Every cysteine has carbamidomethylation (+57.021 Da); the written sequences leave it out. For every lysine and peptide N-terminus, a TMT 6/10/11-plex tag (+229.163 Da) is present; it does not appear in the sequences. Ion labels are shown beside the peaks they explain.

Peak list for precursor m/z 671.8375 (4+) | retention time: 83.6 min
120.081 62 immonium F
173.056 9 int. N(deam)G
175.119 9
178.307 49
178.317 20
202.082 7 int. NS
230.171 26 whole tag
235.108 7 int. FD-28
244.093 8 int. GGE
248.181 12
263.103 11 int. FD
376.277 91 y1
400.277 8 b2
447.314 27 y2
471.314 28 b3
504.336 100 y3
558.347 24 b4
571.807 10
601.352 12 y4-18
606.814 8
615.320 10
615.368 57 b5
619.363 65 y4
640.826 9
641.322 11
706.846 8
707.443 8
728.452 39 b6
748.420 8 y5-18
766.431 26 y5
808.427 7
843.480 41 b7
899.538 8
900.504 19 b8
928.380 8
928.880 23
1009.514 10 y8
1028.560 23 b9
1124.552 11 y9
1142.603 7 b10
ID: GLASGLN(deam)GQNSSMIDGGEFDGAK
How sure: 99%
Mods: deamidation on N7; Mass error: +1.6 ppm; Explained intensity: 78%; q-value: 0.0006; Precursor neutral mass: 2683.321 Da; Residues the ladder does not order: G1-L2, S11-I14, G16-E18

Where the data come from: The specimen is from Arabidopsis thaliana. The sample: strain: Col-4; material: seedlings; genotype: wild type; medium: half-strength Murashige and Skoog, 1% sucrose, agar; fraction: 5. The protein sample was treated with trypsin for digestion. Measured on Orbitrap Fusion Lumos (HCD).